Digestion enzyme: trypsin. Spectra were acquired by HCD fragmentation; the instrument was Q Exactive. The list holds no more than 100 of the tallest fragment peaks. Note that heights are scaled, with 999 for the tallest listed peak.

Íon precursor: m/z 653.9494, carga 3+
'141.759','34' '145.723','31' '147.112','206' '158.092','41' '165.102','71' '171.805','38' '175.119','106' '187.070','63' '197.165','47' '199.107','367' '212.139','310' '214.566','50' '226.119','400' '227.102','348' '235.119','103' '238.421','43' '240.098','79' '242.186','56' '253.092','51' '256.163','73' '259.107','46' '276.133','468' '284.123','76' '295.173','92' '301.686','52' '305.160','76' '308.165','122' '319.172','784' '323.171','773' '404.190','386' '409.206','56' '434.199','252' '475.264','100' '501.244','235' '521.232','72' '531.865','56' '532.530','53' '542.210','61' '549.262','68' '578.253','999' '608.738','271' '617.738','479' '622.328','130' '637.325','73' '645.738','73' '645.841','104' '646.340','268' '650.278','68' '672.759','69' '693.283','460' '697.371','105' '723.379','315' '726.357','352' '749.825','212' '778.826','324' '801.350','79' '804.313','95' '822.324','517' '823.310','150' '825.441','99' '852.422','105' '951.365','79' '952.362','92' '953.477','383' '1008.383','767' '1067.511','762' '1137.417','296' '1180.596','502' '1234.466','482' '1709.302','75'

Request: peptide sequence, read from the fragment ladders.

Charge 3+ and m/z 653.9494 put the neutral mass of the precursor at 1958.826 Da.

The y-ion series, read from the C-terminus, with a start of 19.018 (water plus a proton):
y1 175.119: +156.101 = R
y3 319.172: +144.053 = a gap that could be G + S
y4 434.199: +115.027 = D
y5 521.232: +87.033 = S
y6 578.253: +57.021 = G
y7 693.283: +115.030 = D
y8 822.324: +129.041 = E
y9 951.365: +129.041 = E
y10 1008.383: +57.018 = G
y11 1137.417: +129.034 = E
y12 1234.466: +97.049 = P
Beyond the last y ion, up to the whole peptide (MH+): 725.37 = a stretch of undetermined residues

b series, N-terminal residue first, counted from a proton (1.007):
b2 276.133: +275.126 = a gap that could be F + Q, or K + M(+15.99)
b3 404.190: +128.057 = Q
b4 501.244: +97.054 = P
b6 726.357: +225.113 = a gap that could be P + Q

Result: (275.126 Da)QP(225.113 Da)PEGEEDGSD(144.053 Da)R, incomplete where a mass is shown.

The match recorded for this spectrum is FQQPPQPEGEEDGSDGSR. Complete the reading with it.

FQ weighs 275.127, for the gap of 275.126.
PQ weighs 225.111, for the gap of 225.113.
GS weighs 144.053, for the gap of 144.053.
Whole peptide: calculated 1958.824 Da, measured 1958.826.

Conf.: 99%
Explained peaks: y6 578.253; y3 319.172; internal-QPP 323.171; y10 1008.383; y8 822.324; y12 1234.466; y12²⁺ 617.738; b2 276.133; y7 693.283; internal-QP 226.119; b3 404.190; internal-PE-CO 199.107; b6 726.357; internal-PE 227.102; y15²⁺ 778.826; y11 1137.417; y12-H2O²⁺ 608.738; y4 434.199; b4 501.244; y1 175.119; y8-H2O 804.313; y9+i 952.362; y9 951.365; internal-PEG 284.123; y5 521.232; y13-H2O²⁺ 672.759; internal-PPQPE 549.262; internal-EG 187.070; internal-PEGEE 542.210; b2-NH3 259.107; y1-NH3 158.092